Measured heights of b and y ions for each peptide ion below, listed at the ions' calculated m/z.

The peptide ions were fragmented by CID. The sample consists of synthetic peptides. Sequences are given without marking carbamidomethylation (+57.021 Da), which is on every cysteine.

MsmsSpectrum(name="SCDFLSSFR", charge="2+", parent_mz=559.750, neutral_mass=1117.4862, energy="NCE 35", Mz=[175.119, 248.070, 248.629, 322.187, 363.097, 409.219, 496.251, 510.165, 516.234, 609.336, 623.249, 710.281, 756.404, 797.313, 871.431, 944.382], relInt=[3, 26, 1, 11, 27, 32, 98, 26, 10, 57, 40, 12, 39, 3, 100, 3], annotation=["y1", "b2", "y4²⁺", "y2", "b3", "y3", "y4", "b4", "y8²⁺", "y5", "b5", "b6", "y6", "b7", "y7", "b8"])

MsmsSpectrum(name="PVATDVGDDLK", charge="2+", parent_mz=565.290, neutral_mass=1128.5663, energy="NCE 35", Mz=[197.128, 260.197, 268.166, 484.240, 547.272, 646.341, 761.368, 862.415, 870.384, 933.452, 1032.521], relInt=[19, 19, 12, 12, 25, 25, 12, 25, 25, 100, 6], annotation=["b2", "y2", "b3", "b5", "y5", "y6", "y7", "y8", "b9", "y9", "y10"])

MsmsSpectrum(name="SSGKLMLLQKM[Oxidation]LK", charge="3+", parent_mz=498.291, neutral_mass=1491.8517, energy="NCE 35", Mz=[147.113, 175.071, 260.197, 332.197, 359.202, 360.188, 388.739, 407.232, 415.744, 445.281, 473.272, 510.801, 535.327, 543.821, 567.343, 604.312, 617.338, 631.390, 659.901, 663.386, 673.880, 703.417, 717.396, 776.470, 830.480, 889.554, 958.539], relInt=[3, 4, 3, 3, 3, 3, 16, 12, 6, 7, 6, 13, 30, 3, 36, 16, 4, 10, 100, 31, 10, 16, 39, 12, 10, 3, 3], annotation=["y1", "b2", "y2", "y5²⁺", "b7²⁺", "b4", "y6²⁺", "y3", "b8²⁺", "y7²⁺", "b5", "y8²⁺", "y4", "b10²⁺", "y9²⁺", "b6", "b11²⁺", "y10²⁺", "y11²⁺", "y5", "b12²⁺", "y12²⁺", "b7", "y6", "b8", "y7", "b9"])

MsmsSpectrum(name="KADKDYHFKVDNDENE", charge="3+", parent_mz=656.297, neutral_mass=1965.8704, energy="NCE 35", Mz=[262.103, 315.166, 391.146, 429.709, 443.261, 503.243, 506.173, 555.241, 558.288, 567.291, 616.825, 620.216, 623.770, 674.338, 705.302, 721.352, 731.360, 735.243, 762.815, 788.873, 826.863, 834.311, 853.394, 858.410, 884.376, 910.416, 919.895, 962.406, 1005.479, 1109.475], relInt=[9, 3, 2, 7, 2, 6, 1, 3, 24, 7, 6, 6, 6, 19, 59, 3, 8, 3, 1, 33, 6, 3, 100, 3, 7, 65, 26, 3, 1, 4], annotation=["y2", "b3", "y3", "b7²⁺", "b4", "b8²⁺", "y4", "y9²⁺", "b5", "b9²⁺", "b10²⁺", "y5", "y10²⁺", "b11²⁺", "y11²⁺", "b6", "b12²⁺", "y6", "y12²⁺", "b13²⁺", "y13²⁺", "y7", "b14²⁺", "b7", "y14²⁺", "b15²⁺", "y15²⁺", "y8", "b8", "y9"])

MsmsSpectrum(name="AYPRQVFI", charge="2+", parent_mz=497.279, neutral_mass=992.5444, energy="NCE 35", Mz=[235.108, 244.634, 279.170, 332.160, 358.198, 378.239, 380.229, 431.732, 461.761, 488.262, 506.297, 616.320, 662.398, 715.389, 759.451, 862.457], relInt=[13, 3, 16, 2, 4, 2, 73, 79, 6, 100, 3, 2, 1, 17, 45, 20], annotation=["b2", "b4²⁺", "y2", "b3", "b6²⁺", "y3", "y6²⁺", "b7²⁺", "y7²⁺", "b4", "y4", "b5", "y5", "b6", "y6", "b7"])

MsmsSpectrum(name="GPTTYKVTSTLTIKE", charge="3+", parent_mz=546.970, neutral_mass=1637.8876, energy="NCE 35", Mz=[245.647, 256.129, 276.155, 302.189, 324.671, 352.713, 357.177, 374.205, 389.239, 396.229, 424.729, 446.753, 468.245, 490.287, 496.287, 518.769, 520.240, 560.335, 575.311, 603.371, 625.835, 641.866, 648.335, 682.377, 692.390, 704.419, 742.914, 746.424, 747.404, 791.451, 848.451, 892.499, 935.483, 1036.531, 1363.747], relInt=[6, 4, 8, 4, 2, 4, 4, 2, 12, 6, 8, 6, 2, 100, 6, 10, 12, 2, 12, 21, 6, 21, 4, 10, 35, 8, 38, 48, 46, 12, 6, 4, 2, 4, 2], annotation=["y4²⁺", "b3", "y2", "y5²⁺", "b6²⁺", "y6²⁺", "b4", "b7²⁺", "y3", "y7²⁺", "b8²⁺", "y8²⁺", "b9²⁺", "y4", "y9²⁺", "b10²⁺", "b5", "y10²⁺", "b11²⁺", "y5", "b12²⁺", "y11²⁺", "b6", "b13²⁺", "y12²⁺", "y6", "y13²⁺", "b14²⁺", "b7", "y7", "b8", "y8", "b9", "b10", "b13"])

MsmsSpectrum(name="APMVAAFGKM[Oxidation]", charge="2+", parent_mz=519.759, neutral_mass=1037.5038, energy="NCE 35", Mz=[166.053, 169.097, 285.141, 294.148, 300.138, 351.170, 370.194, 399.206, 435.714, 437.236, 470.243, 484.241, 498.238, 541.280, 569.275, 640.312, 688.349, 739.381, 745.370, 870.421, 873.465], relInt=[10, 7, 1, 7, 14, 26, 3, 44, 12, 16, 43, 72, 63, 24, 58, 100, 28, 38, 8, 19, 36], annotation=["y1", "b2", "y5²⁺", "y2", "b3", "y3", "y7²⁺", "b4", "y8²⁺", "b9²⁺", "b5", "y9²⁺", "y4", "b6", "y5", "y6", "b7", "y7", "b8", "y8", "b9"])

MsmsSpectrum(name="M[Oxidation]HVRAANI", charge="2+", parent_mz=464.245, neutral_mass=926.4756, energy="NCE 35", Mz=[246.145, 285.102, 306.158, 341.676, 384.170, 388.219, 390.727, 398.698, 540.271, 544.320, 611.308, 643.389, 682.345, 780.448, 796.388], relInt=[10, 13, 2, 9, 13, 2, 6, 100, 3, 18, 3, 22, 20, 2, 6], annotation=["y2", "b2", "b5²⁺", "b6²⁺", "b3", "y4", "y7²⁺", "b7²⁺", "b4", "y5", "b5", "y6", "b6", "y7", "b7"])

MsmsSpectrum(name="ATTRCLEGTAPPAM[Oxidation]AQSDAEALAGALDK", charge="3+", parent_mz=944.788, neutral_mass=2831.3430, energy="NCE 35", Mz=[503.282, 574.320, 687.404, 703.356, 737.345, 753.859, 758.441, 772.863, 832.398, 836.893, 837.904, 880.409, 886.430, 887.483, 889.420, 921.949, 958.520, 973.441, 990.467, 1000.983, 1037.962, 1061.504, 1073.547, 1122.047, 1130.023, 1160.579, 1165.541, 1194.052, 1229.570, 1286.113, 1288.638, 1359.675], relInt=[2, 3, 2, 1, 3, 1, 3, 2, 4, 2, 2, 3, 100, 33, 2, 10, 1, 2, 5, 2, 2, 41, 5, 1, 2, 5, 3, 1, 2, 2, 3, 2], annotation=["y5", "y6", "y7", "b6", "b14²⁺", "y15²⁺", "y8", "b15²⁺", "b7", "b16²⁺", "y17²⁺", "b17²⁺", "y18²⁺", "y9", "b8", "y19²⁺", "y10", "b19²⁺", "b9", "y21²⁺", "b20²⁺", "b10", "y11", "y23²⁺", "b22²⁺", "y12", "b23²⁺", "b24²⁺", "b25²⁺", "b26²⁺", "y13", "y14"])

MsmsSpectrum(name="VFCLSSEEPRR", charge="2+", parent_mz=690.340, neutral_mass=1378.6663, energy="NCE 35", Mz=[247.144, 331.220, 343.683, 407.175, 428.273, 430.715, 487.257, 520.259, 557.315, 567.272, 603.285, 607.291, 640.806, 773.390, 823.365, 860.422, 952.408, 973.506, 1133.537, 1205.562], relInt=[7, 4, 14, 39, 100, 11, 14, 7, 36, 46, 7, 7, 29, 11, 11, 18, 14, 7, 7, 29], annotation=["b2", "y2", "y5²⁺", "b3", "y3", "y7²⁺", "y8²⁺", "b4", "y4", "y9²⁺", "b10²⁺", "b5", "y10²⁺", "y6", "b7", "y7", "b8", "y8", "y9", "b10"])

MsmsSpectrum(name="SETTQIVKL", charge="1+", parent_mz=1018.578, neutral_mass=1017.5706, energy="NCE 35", Mz=[318.130, 359.265, 419.177, 472.349, 547.236, 600.408, 660.320, 701.456, 759.388, 802.503, 887.483], relInt=[5, 6, 8, 18, 39, 10, 100, 12, 90, 58, 14], annotation=["b3", "y3", "b4", "y4", "b5", "y5", "b6", "y6", "b7", "y7", "b8"])

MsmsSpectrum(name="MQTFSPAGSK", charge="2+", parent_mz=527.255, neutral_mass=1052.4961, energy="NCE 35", Mz=[260.106, 291.166, 361.154, 362.203, 459.256, 461.735, 508.222, 546.288, 595.254, 693.357, 794.404, 907.398, 922.463], relInt=[35, 1, 11, 2, 8, 8, 2, 14, 2, 27, 100, 1, 5], annotation=["b2", "y3", "b3", "y4", "y5", "y9²⁺", "b4", "y6", "b5", "y7", "y8", "b9", "y9"])

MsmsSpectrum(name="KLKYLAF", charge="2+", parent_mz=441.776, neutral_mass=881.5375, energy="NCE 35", Mz=[166.086, 237.123, 242.186, 267.176, 321.186, 323.718, 350.207, 359.237, 370.281, 377.729, 513.271, 533.345, 641.366, 646.429, 717.466, 754.450], relInt=[100, 40, 14, 1, 1, 4, 9, 56, 13, 7, 6, 6, 36, 35, 100, 74], annotation=["y1", "y2", "b2", "b4²⁺", "y5²⁺", "b5²⁺", "y3", "b6²⁺", "b3", "y6²⁺", "y4", "b4", "y5", "b5", "b6", "y6"])